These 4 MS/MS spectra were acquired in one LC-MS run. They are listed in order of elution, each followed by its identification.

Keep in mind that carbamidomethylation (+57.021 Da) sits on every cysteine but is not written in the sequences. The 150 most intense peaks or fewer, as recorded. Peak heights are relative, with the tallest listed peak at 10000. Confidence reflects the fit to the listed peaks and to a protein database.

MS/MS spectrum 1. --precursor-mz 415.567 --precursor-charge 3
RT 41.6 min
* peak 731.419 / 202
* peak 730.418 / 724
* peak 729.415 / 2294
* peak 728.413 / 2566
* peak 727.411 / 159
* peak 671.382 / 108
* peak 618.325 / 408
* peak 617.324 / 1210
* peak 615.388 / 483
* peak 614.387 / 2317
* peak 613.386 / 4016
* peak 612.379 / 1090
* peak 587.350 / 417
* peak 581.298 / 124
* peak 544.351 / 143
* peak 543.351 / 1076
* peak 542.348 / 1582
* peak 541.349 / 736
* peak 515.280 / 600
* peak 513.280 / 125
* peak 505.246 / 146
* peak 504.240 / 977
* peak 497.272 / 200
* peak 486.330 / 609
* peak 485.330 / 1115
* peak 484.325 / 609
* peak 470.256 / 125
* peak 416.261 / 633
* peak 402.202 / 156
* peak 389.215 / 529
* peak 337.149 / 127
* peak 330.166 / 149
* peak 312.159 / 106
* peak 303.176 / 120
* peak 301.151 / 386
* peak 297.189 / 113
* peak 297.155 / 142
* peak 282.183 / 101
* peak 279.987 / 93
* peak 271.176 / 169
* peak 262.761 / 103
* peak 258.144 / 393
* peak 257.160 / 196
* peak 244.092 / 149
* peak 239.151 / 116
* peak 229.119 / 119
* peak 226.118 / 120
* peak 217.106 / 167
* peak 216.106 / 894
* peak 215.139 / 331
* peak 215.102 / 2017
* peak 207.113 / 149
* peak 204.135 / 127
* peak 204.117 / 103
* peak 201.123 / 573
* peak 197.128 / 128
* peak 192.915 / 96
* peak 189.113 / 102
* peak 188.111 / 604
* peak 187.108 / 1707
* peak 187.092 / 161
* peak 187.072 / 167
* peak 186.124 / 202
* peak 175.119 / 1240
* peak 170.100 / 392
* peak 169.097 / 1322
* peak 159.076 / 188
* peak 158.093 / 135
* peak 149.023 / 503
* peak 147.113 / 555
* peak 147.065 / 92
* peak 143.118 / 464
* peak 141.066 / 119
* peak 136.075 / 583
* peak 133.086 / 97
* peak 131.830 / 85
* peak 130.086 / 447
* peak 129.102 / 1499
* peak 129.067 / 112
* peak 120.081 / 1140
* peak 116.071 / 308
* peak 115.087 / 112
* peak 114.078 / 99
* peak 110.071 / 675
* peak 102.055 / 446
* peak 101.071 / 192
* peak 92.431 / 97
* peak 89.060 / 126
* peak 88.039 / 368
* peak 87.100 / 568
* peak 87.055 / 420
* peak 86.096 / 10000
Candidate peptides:
* GKDTLILDNQK 99%
Calculated monoisotopic mass: 1243.6772 Da | Matched intensity: 37%
Peak identities: 86.096 -> Imm-L/I; 87.055 -> Imm-N; 87.100 -> Imm-L/I isotope; 88.039 -> Imm-D; 101.071 -> Imm-Q; 129.102 -> y1-H2O; 130.086 -> y1-NH3; 147.113 -> y1; 169.097 -> b2-NH3; 170.100 -> b2-NH3 isotope; 186.124 -> b2; 257.160 -> y2-H2O; 258.144 -> b5++; 301.151 -> b3; 330.166 -> internal DTL; 389.215 -> y3; 402.202 -> b4; 497.272 -> b5-H2O; 504.240 -> y4; 505.246 -> y4 isotope; 515.280 -> b5; 617.324 -> y5; 618.325 -> y5 isotope

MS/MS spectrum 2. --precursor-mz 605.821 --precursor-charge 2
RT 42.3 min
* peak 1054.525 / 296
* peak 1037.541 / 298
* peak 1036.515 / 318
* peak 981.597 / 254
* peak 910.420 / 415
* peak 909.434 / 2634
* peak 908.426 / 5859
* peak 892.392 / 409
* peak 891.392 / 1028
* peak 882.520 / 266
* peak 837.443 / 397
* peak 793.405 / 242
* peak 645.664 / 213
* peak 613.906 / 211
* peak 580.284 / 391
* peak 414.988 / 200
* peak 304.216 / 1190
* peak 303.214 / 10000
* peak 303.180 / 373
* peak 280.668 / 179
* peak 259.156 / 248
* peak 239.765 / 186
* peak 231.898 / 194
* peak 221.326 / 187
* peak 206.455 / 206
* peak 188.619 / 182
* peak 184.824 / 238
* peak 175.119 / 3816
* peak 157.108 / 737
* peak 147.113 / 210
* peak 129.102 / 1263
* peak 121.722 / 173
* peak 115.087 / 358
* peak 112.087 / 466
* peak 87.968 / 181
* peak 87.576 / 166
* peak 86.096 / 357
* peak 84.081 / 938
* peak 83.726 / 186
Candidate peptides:
* RFFEVNDKR 98%
Calculated monoisotopic mass: 1209.6255 Da | Matched intensity: 80%
Peak identities: 84.081 -> Imm-K-NH3; 112.087 -> Imm-R-NH3; 157.108 -> y1-H2O; 175.119 -> y1; 303.214 -> y2; 304.216 -> y2 isotope; 580.284 -> b4; 793.405 -> b6; 891.392 -> b7-NH3; 892.392 -> b7-NH3 isotope; 908.426 -> b7; 909.434 -> b7 isotope; 1036.515 -> b8; 1054.525 -> y8

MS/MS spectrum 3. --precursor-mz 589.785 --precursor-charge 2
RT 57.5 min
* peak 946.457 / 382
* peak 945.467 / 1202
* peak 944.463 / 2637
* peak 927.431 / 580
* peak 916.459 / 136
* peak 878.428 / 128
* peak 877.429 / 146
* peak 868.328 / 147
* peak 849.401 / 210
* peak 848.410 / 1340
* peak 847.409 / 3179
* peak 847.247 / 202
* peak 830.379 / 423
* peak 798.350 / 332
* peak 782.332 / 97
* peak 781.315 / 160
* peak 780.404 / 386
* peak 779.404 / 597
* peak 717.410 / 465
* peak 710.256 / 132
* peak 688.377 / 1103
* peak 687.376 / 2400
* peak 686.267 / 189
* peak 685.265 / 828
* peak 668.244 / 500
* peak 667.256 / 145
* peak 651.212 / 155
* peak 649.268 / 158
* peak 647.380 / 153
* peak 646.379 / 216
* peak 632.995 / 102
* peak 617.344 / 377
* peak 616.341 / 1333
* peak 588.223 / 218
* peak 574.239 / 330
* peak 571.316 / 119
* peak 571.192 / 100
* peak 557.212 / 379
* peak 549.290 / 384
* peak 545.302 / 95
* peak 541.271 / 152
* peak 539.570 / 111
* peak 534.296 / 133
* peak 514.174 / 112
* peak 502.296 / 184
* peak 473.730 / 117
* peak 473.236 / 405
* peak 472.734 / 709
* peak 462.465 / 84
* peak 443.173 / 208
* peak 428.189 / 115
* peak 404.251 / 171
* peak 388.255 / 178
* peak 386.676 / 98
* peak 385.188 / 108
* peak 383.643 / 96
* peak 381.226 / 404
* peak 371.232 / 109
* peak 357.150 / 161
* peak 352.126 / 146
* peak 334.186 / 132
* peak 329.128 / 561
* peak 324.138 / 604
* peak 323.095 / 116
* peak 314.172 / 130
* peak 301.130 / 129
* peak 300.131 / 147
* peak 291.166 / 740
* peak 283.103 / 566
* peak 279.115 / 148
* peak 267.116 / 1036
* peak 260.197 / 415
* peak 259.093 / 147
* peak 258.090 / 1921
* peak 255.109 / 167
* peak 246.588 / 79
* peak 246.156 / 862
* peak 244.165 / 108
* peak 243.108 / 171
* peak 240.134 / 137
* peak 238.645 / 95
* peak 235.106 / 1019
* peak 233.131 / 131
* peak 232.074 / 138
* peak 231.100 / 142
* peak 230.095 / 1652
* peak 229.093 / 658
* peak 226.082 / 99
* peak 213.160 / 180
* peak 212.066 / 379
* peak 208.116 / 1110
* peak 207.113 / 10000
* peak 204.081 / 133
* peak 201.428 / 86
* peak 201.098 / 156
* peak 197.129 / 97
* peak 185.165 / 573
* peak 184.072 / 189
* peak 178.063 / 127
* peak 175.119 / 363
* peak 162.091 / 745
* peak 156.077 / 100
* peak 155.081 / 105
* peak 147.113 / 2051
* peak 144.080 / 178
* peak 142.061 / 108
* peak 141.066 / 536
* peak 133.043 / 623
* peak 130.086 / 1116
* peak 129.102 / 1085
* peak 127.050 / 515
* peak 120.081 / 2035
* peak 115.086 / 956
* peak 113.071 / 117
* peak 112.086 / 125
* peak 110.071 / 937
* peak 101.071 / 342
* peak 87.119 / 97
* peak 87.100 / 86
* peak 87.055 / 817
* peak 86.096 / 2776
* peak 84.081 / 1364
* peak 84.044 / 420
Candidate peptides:
* SFPCANNQIK 99%
Calculated monoisotopic mass: 1177.5550 Da | Matched intensity: 70%
Peak identities: 84.044 -> Imm-Q-NH3; 84.081 -> Imm-K-NH3; 86.096 -> Imm-L/I; 87.055 -> Imm-N; 87.100 -> Imm-L/I isotope; 101.071 -> Imm-Q; 120.081 -> Imm-F; 129.102 -> y1-H2O; 130.086 -> y1-NH3; 133.043 -> Imm-C(cam); 147.113 -> y1; 201.098 -> internal NN-CO; 204.081 -> internal CA-CO; 207.113 -> a2; 208.116 -> a2 isotope; 229.093 -> internal NN; 230.095 -> internal PC-CO; 231.100 -> internal PC-CO isotope; 232.074 -> internal CA; 235.106 -> b2; 243.108 -> internal NQ; 258.090 -> internal PC; 259.093 -> internal PC isotope; 260.197 -> y2; 300.131 -> internal ANN; 329.128 -> internal PCA; 357.150 -> internal NNQ; 371.232 -> y3-NH3; 388.255 -> y3; 428.189 -> internal ANNQ; 443.173 -> internal PCAN; 472.734 -> y8++; 473.236 -> y8++ isotope; 502.296 -> y4; 557.212 -> internal PCANN; 616.341 -> y5; 617.344 -> y5 isotope; 687.376 -> y6; 688.377 -> y6 isotope; 830.379 -> y7-NH3; 847.409 -> y7; 848.410 -> y7 isotope; 927.431 -> y8-NH3; 944.463 -> y8; 945.467 -> y8 isotope

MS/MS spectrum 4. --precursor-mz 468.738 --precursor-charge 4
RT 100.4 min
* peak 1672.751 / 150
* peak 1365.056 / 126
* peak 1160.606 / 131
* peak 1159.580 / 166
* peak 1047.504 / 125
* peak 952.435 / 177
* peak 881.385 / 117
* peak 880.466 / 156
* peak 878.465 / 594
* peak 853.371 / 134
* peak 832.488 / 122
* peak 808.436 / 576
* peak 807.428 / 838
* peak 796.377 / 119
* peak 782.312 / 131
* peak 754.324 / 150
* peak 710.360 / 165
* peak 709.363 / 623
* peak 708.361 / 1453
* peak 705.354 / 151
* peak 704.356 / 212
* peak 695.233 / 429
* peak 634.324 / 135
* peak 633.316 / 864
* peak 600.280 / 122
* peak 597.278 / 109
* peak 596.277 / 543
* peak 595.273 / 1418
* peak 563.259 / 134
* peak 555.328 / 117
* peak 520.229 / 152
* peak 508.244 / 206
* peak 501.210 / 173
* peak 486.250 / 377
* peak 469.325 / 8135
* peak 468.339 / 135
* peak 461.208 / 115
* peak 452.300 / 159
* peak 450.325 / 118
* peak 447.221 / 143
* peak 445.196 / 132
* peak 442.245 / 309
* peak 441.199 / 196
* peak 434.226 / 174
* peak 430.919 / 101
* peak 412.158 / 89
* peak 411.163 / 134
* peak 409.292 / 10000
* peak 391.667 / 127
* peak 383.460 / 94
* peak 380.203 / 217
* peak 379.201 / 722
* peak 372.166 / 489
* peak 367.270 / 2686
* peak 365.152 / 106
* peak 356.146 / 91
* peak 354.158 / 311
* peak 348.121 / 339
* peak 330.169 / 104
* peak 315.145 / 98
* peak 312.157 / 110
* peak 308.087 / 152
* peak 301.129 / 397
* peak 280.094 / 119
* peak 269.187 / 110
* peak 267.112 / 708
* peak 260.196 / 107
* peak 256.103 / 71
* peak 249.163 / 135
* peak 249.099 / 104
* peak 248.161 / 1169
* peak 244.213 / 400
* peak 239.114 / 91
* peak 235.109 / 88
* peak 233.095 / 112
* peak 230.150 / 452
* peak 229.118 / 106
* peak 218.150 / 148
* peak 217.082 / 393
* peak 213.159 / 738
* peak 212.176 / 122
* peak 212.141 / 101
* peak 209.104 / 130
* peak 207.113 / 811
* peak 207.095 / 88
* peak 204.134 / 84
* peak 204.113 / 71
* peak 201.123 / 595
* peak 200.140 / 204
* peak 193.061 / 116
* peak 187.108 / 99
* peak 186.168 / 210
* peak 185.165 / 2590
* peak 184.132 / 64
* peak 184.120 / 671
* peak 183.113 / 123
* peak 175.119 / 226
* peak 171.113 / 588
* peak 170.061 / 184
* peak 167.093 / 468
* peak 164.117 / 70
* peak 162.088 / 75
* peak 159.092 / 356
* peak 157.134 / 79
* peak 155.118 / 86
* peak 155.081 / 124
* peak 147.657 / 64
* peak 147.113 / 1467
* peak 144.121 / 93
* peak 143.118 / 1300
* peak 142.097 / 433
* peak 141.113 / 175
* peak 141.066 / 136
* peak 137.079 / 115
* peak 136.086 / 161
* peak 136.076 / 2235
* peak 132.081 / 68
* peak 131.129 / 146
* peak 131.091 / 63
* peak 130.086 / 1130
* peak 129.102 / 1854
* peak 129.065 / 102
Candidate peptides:
* IVAYHESGHAVISEMTK 99%
Calculated monoisotopic mass: 1870.9247 Da | Matched intensity: 36%
Peak identities: 129.102 -> y1-H2O; 130.086 -> y1-NH3; 131.091 -> y1-NH3 isotope; 136.076 -> Imm-Y; 137.079 -> Imm-Y isotope; 147.113 -> y1; 185.165 -> a2; 186.168 -> a2 isotope; 213.159 -> b2; 230.150 -> y2-H2O; 248.161 -> y2; 249.163 -> y2 isotope; 312.157 -> internal ISE-H2O; 330.169 -> internal ISE; 348.121 -> internal SEM; 372.166 -> internal AYH; 379.201 -> y3; 380.203 -> y3 isotope; 411.163 -> internal HESG; 461.208 -> internal ISEM; 501.210 -> internal AYHE; 508.244 -> y4; 595.273 -> y5; 596.277 -> y5 isotope; 597.278 -> y5 2nd isotope; 708.361 -> y6; 709.363 -> y6 isotope; 710.360 -> y6 2nd isotope; 807.428 -> y7; 808.436 -> y7 isotope; 878.465 -> y8; 1047.504 -> b10-H2O; 1159.580 -> y11

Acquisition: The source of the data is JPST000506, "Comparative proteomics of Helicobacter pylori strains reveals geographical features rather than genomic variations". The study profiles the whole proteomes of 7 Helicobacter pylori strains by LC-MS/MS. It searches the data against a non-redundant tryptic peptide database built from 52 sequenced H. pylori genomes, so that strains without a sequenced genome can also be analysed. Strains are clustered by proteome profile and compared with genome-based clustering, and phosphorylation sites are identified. Experimental condition: organism: Helicobacter pylori. The peptides result from digestion with trypsin.